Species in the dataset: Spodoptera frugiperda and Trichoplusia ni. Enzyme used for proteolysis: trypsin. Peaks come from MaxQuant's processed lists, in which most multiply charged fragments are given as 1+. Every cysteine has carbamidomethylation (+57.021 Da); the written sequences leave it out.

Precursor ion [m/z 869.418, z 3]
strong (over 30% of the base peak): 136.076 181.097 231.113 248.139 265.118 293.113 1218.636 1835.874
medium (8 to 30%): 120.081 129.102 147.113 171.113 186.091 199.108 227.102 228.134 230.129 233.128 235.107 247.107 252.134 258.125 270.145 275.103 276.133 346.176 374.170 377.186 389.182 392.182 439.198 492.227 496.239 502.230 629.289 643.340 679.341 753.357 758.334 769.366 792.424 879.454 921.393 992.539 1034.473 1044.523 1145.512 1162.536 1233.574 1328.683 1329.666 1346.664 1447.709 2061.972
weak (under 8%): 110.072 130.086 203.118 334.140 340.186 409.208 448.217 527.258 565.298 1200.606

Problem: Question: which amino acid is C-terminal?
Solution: It is lysine (K).

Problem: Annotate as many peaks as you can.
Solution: 147.11 is y1, 492.23 is y4, 629.29 is y5, 758.33 is y6, 921.39 is y7, 1034.47 is y8, 1162.54 is y9, 1233.57 is y10, 1346.66 is y11, 1447.71 is y12, 1835.87 is y15, 2061.97 is y17, 276.13 is b2, 129.10 is y1-H2O, 130.09 is y1-NH3, 1145.51 is y9-NH3, 258.13 is b2-H2O, 527.26 is b5-H2O, 753.36 is b7-H2O, 248.14 is a2, 252.13 is int(PTA-H2O), 270.15 is int(PTA), 346.18 is int(FPT), 389.18 is int(PYQ), 496.24 is int(PTAPE), 110.07 is imm. H, 120.08 is imm. F, 136.08 is imm. Y

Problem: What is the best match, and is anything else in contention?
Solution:
  QFPTAPEPYQTLAQLYEHDTEK [high]

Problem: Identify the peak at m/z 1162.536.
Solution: The peak at m/z 1162.536 comes from y9, that is, the last 9 residues (QLYEHDTEK), charge 1+.

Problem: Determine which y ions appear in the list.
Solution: y1, y4, y5, y6, y7, y8, y9, y10, y11, y12, y15 and y17.